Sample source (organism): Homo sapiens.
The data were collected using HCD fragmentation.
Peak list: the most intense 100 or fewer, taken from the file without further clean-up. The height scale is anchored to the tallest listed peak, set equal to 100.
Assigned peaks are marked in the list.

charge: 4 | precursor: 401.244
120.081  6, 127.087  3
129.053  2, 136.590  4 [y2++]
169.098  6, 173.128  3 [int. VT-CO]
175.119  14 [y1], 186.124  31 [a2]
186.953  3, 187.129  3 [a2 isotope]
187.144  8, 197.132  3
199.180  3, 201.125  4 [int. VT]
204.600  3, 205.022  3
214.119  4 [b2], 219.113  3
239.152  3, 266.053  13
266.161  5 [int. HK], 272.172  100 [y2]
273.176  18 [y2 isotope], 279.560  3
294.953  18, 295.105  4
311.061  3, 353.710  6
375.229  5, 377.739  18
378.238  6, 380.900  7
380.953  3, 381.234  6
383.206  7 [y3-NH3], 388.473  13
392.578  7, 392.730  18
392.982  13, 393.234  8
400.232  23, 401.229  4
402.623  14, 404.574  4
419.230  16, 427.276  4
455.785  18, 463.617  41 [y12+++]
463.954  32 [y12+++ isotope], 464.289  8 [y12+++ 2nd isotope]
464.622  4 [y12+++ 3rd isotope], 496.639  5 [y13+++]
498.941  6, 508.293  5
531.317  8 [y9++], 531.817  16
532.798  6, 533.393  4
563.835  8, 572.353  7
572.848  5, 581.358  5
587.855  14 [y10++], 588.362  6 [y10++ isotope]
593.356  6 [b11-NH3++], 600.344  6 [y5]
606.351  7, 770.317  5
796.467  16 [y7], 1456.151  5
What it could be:
1) NVTLIHKPVSLQPR, probability 99%
Modified residues: none
Calculated mass: 1600.9413 Da
Matched intensity: 48%
Protein match: Ubiquitin carboxyl-terminal hydrolase 10 (USP10, Q14694)
Protein's organism: Homo sapiens
Observed mass: 1600.947 Da
Residues the ladder does not order: T3-L4, H6-K7, P8-V9, S10-Q12